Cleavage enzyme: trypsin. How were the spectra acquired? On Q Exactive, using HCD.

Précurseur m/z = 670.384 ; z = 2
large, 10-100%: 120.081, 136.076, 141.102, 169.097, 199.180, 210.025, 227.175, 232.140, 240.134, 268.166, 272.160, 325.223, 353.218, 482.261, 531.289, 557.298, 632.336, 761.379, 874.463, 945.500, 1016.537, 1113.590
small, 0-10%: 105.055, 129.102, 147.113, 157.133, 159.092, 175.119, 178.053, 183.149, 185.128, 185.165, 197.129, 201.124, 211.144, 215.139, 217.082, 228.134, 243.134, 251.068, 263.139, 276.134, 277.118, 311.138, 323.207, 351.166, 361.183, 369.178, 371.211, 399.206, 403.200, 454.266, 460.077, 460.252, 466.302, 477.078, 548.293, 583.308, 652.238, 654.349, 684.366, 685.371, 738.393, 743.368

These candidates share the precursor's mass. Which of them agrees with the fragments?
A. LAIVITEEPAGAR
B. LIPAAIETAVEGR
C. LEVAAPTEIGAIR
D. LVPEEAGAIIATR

Choose B, LIPAAIETAVEGR.

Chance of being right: 99%
Matched peaks: internal PA-CO (141.102), internal AI-CO (157.133), internal PA (169.097), y(1) (175.119), internal IP-CO (183.149), internal AI (185.128), a(2) (199.180), internal IP (211.144), internal IE-CO (215.139), b(2) (227.175), y(2) (232.140), internal PAA (240.134), internal IE (243.134), internal TAV (272.160), internal IPAA (353.218), y(3) (361.183), y(4) (460.252), b(5) (466.302), internal PAAIE (482.261), y(5) (531.289), y(11)-H2O^2 (548.293), y(11)^2 (557.298), internal PAAIET (583.308), y(6) (632.336), y(7)-H2O (743.368), y(7) (761.379), y(8) (874.463), y(9) (945.500), y(10) (1016.537), y(11) (1113.590)